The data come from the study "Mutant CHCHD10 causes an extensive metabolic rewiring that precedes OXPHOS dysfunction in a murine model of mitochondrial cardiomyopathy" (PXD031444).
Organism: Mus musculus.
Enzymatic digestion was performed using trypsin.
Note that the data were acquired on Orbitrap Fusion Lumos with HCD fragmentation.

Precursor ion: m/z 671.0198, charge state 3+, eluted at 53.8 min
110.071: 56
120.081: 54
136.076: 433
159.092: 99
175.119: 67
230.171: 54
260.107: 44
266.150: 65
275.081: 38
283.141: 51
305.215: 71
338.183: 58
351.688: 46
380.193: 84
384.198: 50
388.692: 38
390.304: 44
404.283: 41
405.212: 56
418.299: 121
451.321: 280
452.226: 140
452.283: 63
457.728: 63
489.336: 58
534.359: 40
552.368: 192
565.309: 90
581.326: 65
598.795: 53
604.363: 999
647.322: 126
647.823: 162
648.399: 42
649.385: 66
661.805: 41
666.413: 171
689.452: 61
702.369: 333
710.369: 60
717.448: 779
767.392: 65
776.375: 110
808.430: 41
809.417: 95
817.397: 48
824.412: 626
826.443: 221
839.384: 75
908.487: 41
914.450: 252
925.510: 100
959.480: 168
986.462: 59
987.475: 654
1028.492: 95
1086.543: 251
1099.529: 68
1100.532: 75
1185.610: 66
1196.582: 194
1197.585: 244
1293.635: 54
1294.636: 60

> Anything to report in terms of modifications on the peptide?
Yes, namely a TMTpro tag on the N-terminus, carbamidomethylation on C9 and a TMTpro tag on K12.

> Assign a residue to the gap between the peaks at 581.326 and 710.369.
The spacing comes out at 129.043. That corresponds to glutamate (E), residue mass 129.043.

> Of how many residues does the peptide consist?
12 amino acid residues.

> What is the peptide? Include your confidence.
  [+304.2071]-FEEGGYVVC[+57.0215]NTK[+304.2071], probability 99%

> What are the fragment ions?
120.081 (Imm-F) | 136.076 (Imm-Y) | 260.107 (int(VC[+57.0215])) | 275.081 (int(C[+57.0215]N)) | 305.215 (cleaved tag) | 405.212 (y4-17^2) | 451.321 (y1) | 452.283 (b1) | 534.359 (y2-18) | 552.368 (y2) | 581.326 (b2) | 648.399 (y3-18) | 649.385 (y3-17) | 666.413 (y3) | 710.369 (b3) | 767.392 (b4) | 808.430 (y4-18) | 809.417 (y4-17) | 824.412 (b5) | 826.443 (y4) | 908.487 (y5-17) | 925.510 (y5) | 959.480 (a6) | 987.475 (b6) | 1086.543 (b7) | 1185.610 (b8)
Likely co-fragmented peptide: [+304.2071]-IADLPPANPDHIGGYR, 3+, precursor 670.70. Ions: 175.119 (y1) | 338.183 (y2) | 452.226 (y4) | 489.336 (b2) | 565.309 (y5) | 604.363 (b3) | 702.369 (y6) | 717.448 (b4) | 817.397 (y7) | 914.450 (y8) | 1028.492 (y9) | 1099.529 (y10) | 1196.582 (y11) | 1293.635 (y12)